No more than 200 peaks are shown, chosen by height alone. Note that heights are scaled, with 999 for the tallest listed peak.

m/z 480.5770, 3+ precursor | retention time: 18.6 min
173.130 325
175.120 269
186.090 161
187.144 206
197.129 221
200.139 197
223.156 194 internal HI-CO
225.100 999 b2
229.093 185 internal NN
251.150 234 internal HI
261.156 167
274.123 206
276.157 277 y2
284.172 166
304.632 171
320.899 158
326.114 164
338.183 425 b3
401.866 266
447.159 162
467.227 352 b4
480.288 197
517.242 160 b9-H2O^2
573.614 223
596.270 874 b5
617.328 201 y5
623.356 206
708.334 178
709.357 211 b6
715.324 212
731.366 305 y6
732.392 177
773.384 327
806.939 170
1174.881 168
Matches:
* SHIEELNNNIEK (high)
PTMs: none | Elemental formula: C60H98N18O23 | Mass error: +2.7 ppm | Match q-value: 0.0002 | Residues the ladder does not order: S1-H2, N8-I10, E11-K12

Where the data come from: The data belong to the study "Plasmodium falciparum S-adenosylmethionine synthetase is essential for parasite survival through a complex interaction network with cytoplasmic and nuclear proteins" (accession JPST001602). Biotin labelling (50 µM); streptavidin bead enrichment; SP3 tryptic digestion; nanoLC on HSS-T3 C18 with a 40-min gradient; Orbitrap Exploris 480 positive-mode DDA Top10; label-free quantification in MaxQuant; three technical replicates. Sample conditions: organism: Plasmodium falciparum; strain: NF54; extract: streptavidin pull-down of biotinylated proteins; method: nanoLC-MS/MS Orbitrap Exploris 480 DDA positive mode. The protease here was trypsin. Fragmentation method: HCD.